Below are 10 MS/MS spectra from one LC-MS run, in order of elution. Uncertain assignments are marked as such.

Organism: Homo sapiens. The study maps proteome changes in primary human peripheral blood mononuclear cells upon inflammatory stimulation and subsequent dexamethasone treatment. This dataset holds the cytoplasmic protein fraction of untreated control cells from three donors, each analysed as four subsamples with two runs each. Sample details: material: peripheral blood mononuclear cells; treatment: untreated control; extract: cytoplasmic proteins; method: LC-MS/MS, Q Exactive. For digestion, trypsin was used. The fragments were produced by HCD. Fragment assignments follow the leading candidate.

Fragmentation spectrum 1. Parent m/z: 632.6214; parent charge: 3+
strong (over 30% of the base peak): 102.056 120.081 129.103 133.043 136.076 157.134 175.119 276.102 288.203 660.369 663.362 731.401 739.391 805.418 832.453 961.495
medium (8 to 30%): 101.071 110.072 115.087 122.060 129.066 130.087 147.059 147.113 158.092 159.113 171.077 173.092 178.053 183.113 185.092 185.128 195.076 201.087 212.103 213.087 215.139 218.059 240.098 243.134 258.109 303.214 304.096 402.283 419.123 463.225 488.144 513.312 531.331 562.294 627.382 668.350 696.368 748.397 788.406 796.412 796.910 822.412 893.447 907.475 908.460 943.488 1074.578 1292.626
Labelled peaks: 175.119 [y1], 832.453 [y7], 276.102 [a2], 961.495 [y8], 731.401 [y6], 102.056 [E immonium], 133.043 [C(cam) immonium], 660.369 [y5], 513.312 [y4-H2O], 304.096 [b2], 147.059 [a1], 943.488 [y8-H2O], 402.283 [y3], 419.123 [b3], 488.144 [b4-H2O], 158.092 [y1-NH3], 1074.578 [y9], 303.214 [y2]
Candidate: (carb)-MEDSVGC(cam)LETAEEVKR
ID confidence: 0.99
Formula: C75H126N22O31S2
Matched intensity: 37%
Protein's organism: Homo sapiens
Order not shown by the fragments: M1-E2, S4-C7

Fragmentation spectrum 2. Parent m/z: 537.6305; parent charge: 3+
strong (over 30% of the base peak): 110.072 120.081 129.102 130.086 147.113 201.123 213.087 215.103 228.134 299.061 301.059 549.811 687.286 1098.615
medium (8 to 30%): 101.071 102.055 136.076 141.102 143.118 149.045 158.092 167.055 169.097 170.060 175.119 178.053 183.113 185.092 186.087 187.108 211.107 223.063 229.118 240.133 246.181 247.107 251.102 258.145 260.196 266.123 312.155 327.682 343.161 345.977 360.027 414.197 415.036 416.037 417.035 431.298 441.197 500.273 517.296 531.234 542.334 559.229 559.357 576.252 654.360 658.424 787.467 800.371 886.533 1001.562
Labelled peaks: 129.102 [y1-H2O], 147.113 [y1], 549.811 [y10++], 1098.615 [y10], 130.086 [y1-NH3], 215.103 [b2], 187.108 [a2], 658.424 [y6], 787.467 [y7], 343.161 [int(DIN)], 431.298 [y4], 559.357 [y5], 102.055 [E immonium], 886.533 [y8], 441.197 [int(PDVE)], 312.155 [int(PDV)], 1001.562 [y9], 542.334 [y5-NH3], 101.071 [Q immonium], 414.197 [int(DINA)], 246.181 [y2]
Candidate: VDINAPDVEVQGKVK
ID confidence: 0.99
Formula: C70H119N19O24
Matched intensity: 41%
Protein's organism: Homo sapiens
Order not shown by the fragments: V1-D2, I3-A5, G12-K13

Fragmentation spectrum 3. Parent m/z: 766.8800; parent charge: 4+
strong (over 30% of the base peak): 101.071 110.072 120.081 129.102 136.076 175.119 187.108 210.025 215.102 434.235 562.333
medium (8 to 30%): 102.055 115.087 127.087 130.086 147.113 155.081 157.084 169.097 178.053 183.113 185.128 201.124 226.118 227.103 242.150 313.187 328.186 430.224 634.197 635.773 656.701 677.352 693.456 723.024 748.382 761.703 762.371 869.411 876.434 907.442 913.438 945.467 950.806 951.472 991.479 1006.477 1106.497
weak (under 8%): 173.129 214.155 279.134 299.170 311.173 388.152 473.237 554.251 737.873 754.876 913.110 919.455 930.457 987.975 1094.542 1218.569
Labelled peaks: 187.108 [a2], 136.076 [Y immonium], 101.071 [Q immonium], 175.119 [y1], 215.102 [b2], 434.235 [y4], 562.333 [y5], 328.186 [b3], 677.352 [y6], 102.055 [E immonium], 762.371 [precursor-NH3++++], 748.382 [y7], 991.479 [y9], 430.224 [y8-NH3++], 737.873 [y25++++], 1094.542 [b18++]
Candidate: DVLLQVDDERRNAEQYKDQADKASTR as its M+1 isotope
ID confidence: 0.35
Other contenders: DVLLQVDDERRN(deam)AEQYKDQADKASTR (prob. 0.25); DVLLQ(deam)VDDERRNAEQYKDQADKASTR (prob. 0.15); DVLLQVDDERRNAEQ(deam)YKDQADKASTR (prob. 0.15)
Protein's organism: Homo sapiens

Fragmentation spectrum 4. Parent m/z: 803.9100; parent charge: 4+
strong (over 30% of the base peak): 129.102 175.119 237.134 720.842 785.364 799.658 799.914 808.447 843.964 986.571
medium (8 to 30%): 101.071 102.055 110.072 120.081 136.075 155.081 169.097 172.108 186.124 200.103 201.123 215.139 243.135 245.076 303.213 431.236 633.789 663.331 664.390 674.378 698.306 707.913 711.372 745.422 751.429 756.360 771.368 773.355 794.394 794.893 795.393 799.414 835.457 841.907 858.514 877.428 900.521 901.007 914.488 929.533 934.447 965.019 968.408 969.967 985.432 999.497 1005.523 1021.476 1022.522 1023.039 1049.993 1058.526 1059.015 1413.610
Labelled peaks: 843.964 [y16++], 175.119 [y1], 808.447 [y15++], 799.914 [precursor-NH3++++ 13C], 799.658 [precursor-NH3++++], 102.055 [E immonium], 835.457 [y16-NH3++], 707.913 [y13++], 968.408 [b8-NH3], 751.429 [y14++], 633.789 [b11-H2O++], 900.521 [y17++], 799.414 [precursor-H2O++++], 101.071 [a1], 698.306 [b12-H2O++], 664.390 [y12++], 200.103 [b2], 965.019 [y18++], 771.368 [b22+++], 172.108 [a2], 1413.610 [b12], 985.432 [b8]
Candidate: QAQQERDELADEIANSSGKGALALEEKRR
ID confidence: 0.90
Formula: C131H222N44O50
Matched intensity: 40%
Protein's organism: Homo sapiens
Order not shown by the fragments: Q1-A2, Q3-E8, L9-D11, G18-L22, A23-R28

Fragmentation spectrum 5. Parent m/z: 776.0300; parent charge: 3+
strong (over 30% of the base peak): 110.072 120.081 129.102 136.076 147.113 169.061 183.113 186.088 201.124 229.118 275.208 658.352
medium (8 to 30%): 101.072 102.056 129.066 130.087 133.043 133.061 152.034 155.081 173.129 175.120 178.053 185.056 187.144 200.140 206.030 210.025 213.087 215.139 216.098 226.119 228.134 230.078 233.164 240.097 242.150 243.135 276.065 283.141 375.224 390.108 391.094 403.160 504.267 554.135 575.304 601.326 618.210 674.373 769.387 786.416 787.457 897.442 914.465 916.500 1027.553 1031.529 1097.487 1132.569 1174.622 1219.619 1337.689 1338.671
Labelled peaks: 120.081 [F immonium], 136.076 [Y immonium], 129.102 [y1-H2O], 186.088 [int(QG)], 201.124 [a2], 147.113 [y1], 229.118 [b2], 658.352 [y7], 275.208 [y2], 897.442 [y9-NH3], 101.072 [Q immonium], 133.043 [C(cam) immonium], 276.065 [int(DC(cam))], 1027.553 [y10], 769.387 [y8-NH3], 102.056 [E immonium], 914.465 [y9], 130.087 [y1-NH3], 1174.622 [y11], 390.108 [int(C(cam)DN)], 1337.689 [y12], 213.087 [int(PD)], 215.139 [int(LE-CO)], 242.150 [int(IQ)], 155.081 [int(GP)], 230.078 [int(DN)], 786.416 [y8], 601.326 [y6], 243.135 [int(LE)], 228.134 [int(NL)], 391.094 [int(DC(cam)D)], 200.140 [int(NL-CO)]
Candidate: IDC(cam)DNLEQYFIQQGGGPDKK as its M+1 isotope
ID confidence: 0.70
Other contenders: IDC(cam)DNLEQ(deam)YFIQQGGGPDKK (prob. 0.10); IDC(cam)DN(deam)LEQYFIQQGGGPDKK (prob. 0.05)
Protein's organism: Homo sapiens

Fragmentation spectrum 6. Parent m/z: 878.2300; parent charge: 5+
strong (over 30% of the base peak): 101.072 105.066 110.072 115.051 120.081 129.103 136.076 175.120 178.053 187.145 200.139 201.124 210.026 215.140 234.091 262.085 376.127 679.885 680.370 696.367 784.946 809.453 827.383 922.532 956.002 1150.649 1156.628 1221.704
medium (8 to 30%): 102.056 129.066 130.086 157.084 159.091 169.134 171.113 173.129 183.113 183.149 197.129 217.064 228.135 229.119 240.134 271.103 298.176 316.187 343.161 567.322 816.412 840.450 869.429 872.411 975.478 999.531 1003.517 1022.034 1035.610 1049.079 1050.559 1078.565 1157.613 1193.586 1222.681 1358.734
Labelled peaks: 110.072 [H immonium], 175.120 [y1], 136.076 [Y immonium], 1221.704 [y10], 784.946 [y13++], 809.453 [y6], 101.072 [Q immonium], 679.885 [y11++], 1150.649 [y9], 696.367 [y5], 956.002 [y16++], 922.532 [y7], 567.322 [y4], 343.161 [int(NLD)], 1193.586 [b30+++], 1035.610 [y8], 840.450 [y14-H2O++], 102.056 [E immonium], 1358.734 [y11]
Candidate: SC(cam)NLDEQQELVERDDEKQLM(ox)NVEPIHADILLETYKR
ID confidence: 0.90
Formula: C185H300N52O67S2
Matched intensity: 35%
Protein's organism: Homo sapiens
Order not shown by the fragments: S1-M20, N21-E23, P24-I25, T33-K35

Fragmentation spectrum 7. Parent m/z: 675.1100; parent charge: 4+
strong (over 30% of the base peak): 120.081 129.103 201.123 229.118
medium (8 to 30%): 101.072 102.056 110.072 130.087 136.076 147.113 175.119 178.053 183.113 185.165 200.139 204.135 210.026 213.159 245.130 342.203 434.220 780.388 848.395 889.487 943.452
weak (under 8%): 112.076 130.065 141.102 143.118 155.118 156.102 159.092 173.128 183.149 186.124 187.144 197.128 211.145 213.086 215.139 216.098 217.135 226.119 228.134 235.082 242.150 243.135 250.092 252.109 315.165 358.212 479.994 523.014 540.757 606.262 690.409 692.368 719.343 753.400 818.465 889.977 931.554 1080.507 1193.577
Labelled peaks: 201.123 [a2], 129.103 [y1-H2O], 229.118 [b2], 120.081 [F immonium], 110.072 [H immonium], 185.165 [int(LV-CO)], 136.076 [Y immonium], 102.056 [E immonium], 147.113 [y1], 204.135 [y2], 889.487 [y15++], 342.203 [b3], 943.452 [y8], 780.388 [y7], 245.130 [int(PF)], 130.087 [y1-NH3], 101.072 [Q immonium], 213.159 [int(LV)], 434.220 [y4], 186.124 [y2-H2O], 1080.507 [y9], 252.109 [int(NH)], 358.212 [int(PFI)], 217.135 [int(PF-CO)], 315.165 [y3-H2O], 540.757 [y9++]
Candidate: DILVEVNHPFIVKLHYAFQTEGK
ID confidence: 0.90
Formula: C127H193N31O34
Matched intensity: 68%
Order not shown by the fragments: D1-I2, V4-H8, P9-L14, A17-Q19, T20-E21

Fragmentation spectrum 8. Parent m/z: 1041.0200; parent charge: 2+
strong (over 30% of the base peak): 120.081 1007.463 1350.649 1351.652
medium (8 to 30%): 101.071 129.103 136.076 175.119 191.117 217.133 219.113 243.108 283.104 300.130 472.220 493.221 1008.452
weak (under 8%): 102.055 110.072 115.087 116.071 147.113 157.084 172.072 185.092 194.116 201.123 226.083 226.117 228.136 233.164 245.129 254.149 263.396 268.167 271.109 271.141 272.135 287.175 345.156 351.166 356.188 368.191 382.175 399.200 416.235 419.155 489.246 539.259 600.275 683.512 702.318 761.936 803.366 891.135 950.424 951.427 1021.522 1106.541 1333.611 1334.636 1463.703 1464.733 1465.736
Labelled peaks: 1351.652 [y11 13C], 1350.649 [y11], 120.081 [F immonium], 1007.463 [y8], 136.076 [Y immonium], 219.113 [b2], 175.119 [y1], 191.117 [a2], 101.071 [Q immonium], 243.108 [int(NQ)], 217.133 [int(PF-CO)], 300.130 [int(GNQ)], 472.220 [b5-NH3], 399.200 [int(VGNQ)], 803.366 [y6], 539.259 [y4], 489.246 [b5], 600.275 [b6-NH3], 245.129 [int(PF)], 1463.703 [y12], 1106.541 [y9], 271.141 [int(VGN)], 951.427 [y7 13C], 702.318 [y5], 1333.611 [y11-NH3], 950.424 [y7], 272.135 [y2-NH3], 172.072 [int(GN)]
Candidate: AFVGNQLPFVGFTYYSNR as its M+1 isotope
ID confidence: 0.90
Formula: C99H138N24O26
Matched intensity: 71%
Protein's organism: Homo sapiens
Order not shown by the fragments: A1-F2, V3-N5, P8-F9, Y15-N17

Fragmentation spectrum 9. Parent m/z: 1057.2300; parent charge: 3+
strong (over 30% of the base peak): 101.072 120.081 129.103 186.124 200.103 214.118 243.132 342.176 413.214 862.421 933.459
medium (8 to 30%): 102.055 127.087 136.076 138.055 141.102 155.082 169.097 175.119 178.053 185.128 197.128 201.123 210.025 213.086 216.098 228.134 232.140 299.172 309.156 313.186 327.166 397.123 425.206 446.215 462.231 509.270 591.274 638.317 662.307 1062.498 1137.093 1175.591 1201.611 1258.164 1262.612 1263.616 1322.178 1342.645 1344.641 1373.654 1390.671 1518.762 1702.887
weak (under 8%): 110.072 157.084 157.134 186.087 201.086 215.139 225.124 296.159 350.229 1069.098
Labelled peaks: 186.124 [a2], 342.176 [b3], 413.214 [b4], 101.072 [Q immonium], 214.118 [b2], 243.132 [int(LE)], 933.459 [y9], 862.421 [y8], 200.103 [int(QA)], 1263.616 [y12 13C], 175.119 [y1], 1262.612 [y12], 232.140 [y2], 1390.671 [y13], 1062.498 [y10], 662.307 [y6], 591.274 [y5], 216.098 [int(SQ)], 1201.611 [y22++], 313.186 [int(QAL)], 1702.887 [y16], 1258.164 [y23++], 1373.654 [y13-NH3], 1518.762 [y14], 462.231 [y4], 509.270 [b5-NH3], 228.134 [int(VQ)], 1175.591 [y11], 185.128 [int(AL)], 201.123 [int(SL)], 638.317 [b6-NH3], 299.172 [int(VQA)], 102.055 [E immonium], 1137.093 [y21++], 157.134 [int(AL-CO)], 215.139 [int(LE-CO)], 201.086 [int(EA)], 225.124 [int(LE-H2O)]
Candidate: NVQALEIELQ(deam)SQLALKQSLEASLAETEGR
ID confidence: 0.50
Other contenders: NVQALEIELQSQ(deam)LALKQSLEASLAETEGR (prob. 0.40); NVQALEIELQSQLALKQSLEASLAETEGR as its M+1 isotope (prob. 0.10)
Protein's organism: Homo sapiens

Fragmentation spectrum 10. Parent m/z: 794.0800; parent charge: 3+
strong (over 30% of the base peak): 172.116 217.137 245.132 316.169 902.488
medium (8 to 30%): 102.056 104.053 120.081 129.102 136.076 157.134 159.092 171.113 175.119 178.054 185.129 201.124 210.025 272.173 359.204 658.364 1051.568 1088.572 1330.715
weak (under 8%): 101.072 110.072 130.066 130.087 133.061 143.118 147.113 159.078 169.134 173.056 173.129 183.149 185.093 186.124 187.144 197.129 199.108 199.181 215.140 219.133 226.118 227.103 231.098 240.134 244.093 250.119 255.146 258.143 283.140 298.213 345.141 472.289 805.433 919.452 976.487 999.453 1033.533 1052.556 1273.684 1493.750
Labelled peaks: 217.137 [a2], 902.488 [y7], 245.132 [b2], 316.169 [b3], 136.076 [Y immonium], 120.081 [F immonium], 1088.572 [y8], 104.053 [M immonium], 185.129 [int(IA)], 157.134 [int(IA-CO)], 1330.715 [y11], 359.204 [y3], 159.092 [W immonium], 175.119 [y1], 272.173 [y2], 658.364 [y5], 102.056 [E immonium], 201.124 [int(LS)], 215.140 [int(LT)], 298.213 [int(IAI)], 173.129 [int(LS-CO)], 197.129 [int(LT-H2O)], 186.124 [int(GK)], 1493.750 [y12], 805.433 [y6], 1273.684 [y10], 255.146 [y2-NH3], 919.452 [y15++], 187.144 [int(LT-CO)], 244.093 [int(EN)], 231.098 [int(TE)], 345.141 [int(TEN)], 472.289 [y4], 185.093 [int(SP)]
Candidate: MIAILTENYGGKWPFWLSPR as its M+1 isotope
ID confidence: 0.60
Other contenders: MIAILTEN(deam)YGGKWPFWLSPR (prob. 0.25)
The 1 Da shift has two readings: isotope or deamidation.
Protein's organism: Homo sapiens